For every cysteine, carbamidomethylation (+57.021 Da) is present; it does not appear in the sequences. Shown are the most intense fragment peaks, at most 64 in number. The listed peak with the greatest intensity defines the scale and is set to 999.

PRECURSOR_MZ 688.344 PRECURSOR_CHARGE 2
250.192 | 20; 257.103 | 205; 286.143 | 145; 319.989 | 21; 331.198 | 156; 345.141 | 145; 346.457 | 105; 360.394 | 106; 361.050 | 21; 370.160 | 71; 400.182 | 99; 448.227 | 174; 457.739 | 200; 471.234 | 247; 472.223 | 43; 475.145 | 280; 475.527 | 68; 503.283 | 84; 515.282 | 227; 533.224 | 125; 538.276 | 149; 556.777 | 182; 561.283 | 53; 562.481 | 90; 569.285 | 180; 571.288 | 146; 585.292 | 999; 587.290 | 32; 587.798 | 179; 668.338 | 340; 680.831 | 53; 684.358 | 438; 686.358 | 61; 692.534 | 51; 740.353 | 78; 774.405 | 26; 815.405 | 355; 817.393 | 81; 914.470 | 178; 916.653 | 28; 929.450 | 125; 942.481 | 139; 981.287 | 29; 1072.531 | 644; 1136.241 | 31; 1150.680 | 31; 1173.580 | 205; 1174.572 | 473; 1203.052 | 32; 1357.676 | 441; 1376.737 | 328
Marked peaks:
ion	m/z
y3+	448.227
y4+	585.292
y5+	684.358
y6+	815.405
y7+	914.470
y7++	457.739
y9+	1072.531
y10+	1173.580
y10++	587.290
b6+	561.283
b3-H2O+	286.143
Matches:
* TTTSAVMVHCLR (99%)
Modifications: only the fixed ones
Elemental formula: C56H98N18O18S2
Calculated mass: 1374.6748 Da
Intensity explained: 39%
Backbone bonds with an ion: 7 of 11
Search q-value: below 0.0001
Order not fixed by the main ion series: S4-A5, C10-R12

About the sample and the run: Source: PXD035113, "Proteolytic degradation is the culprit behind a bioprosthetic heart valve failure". The sample was taken from Homo sapiens. Protein cleavage by trypsin. Data were collected on maXis.